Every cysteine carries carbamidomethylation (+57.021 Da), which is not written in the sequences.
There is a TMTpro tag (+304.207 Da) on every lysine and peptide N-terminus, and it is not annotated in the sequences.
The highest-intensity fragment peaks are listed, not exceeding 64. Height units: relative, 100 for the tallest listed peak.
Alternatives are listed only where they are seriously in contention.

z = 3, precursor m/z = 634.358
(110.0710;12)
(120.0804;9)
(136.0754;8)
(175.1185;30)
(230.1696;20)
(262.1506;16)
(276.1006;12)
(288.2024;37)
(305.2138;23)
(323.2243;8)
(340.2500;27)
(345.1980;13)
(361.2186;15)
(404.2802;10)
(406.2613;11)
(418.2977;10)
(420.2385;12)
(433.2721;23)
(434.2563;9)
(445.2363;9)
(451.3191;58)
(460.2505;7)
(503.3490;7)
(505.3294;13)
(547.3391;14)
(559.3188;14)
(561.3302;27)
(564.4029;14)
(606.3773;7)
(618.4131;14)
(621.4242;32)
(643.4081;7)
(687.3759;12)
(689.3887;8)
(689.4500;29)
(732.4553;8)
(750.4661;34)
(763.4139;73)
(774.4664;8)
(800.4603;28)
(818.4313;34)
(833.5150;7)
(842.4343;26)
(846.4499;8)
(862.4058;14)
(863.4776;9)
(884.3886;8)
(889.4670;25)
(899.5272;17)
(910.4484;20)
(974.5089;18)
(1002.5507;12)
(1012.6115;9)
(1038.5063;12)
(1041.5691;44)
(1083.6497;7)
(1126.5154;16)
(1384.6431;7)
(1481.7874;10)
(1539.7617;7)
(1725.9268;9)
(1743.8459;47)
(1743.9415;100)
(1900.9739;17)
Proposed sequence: QQQEALVLQVGDLR
Match probability: 90%
Molecular formula: C76[13C]7H142N22[15N]2O26; Calculated monoisotopic mass: 1900.0703 Da; Share of listed intensity explained: 26%; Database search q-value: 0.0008; Residues the ladder does not order: G11-D12
Assignments: 175.1185 = y1, 288.2024 = y2, 460.2505 = y4, 559.3188 = y5, 687.3759 = y6, 800.4603 = y7, 899.5272 = y8, 1012.6115 = y9, 1083.6497 = y10, 433.2721 = b1, 561.3302 = b2, 689.3887 = b3, 818.4313 = b4, 889.4670 = b5, 1002.5507 = b6, 305.2138 = cleaved tag

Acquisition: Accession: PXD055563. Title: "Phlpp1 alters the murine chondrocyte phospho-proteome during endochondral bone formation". In terms of species, the sample is from Mus musculus. The digestion used trypsin. MS instrument: Orbitrap Fusion Lumos.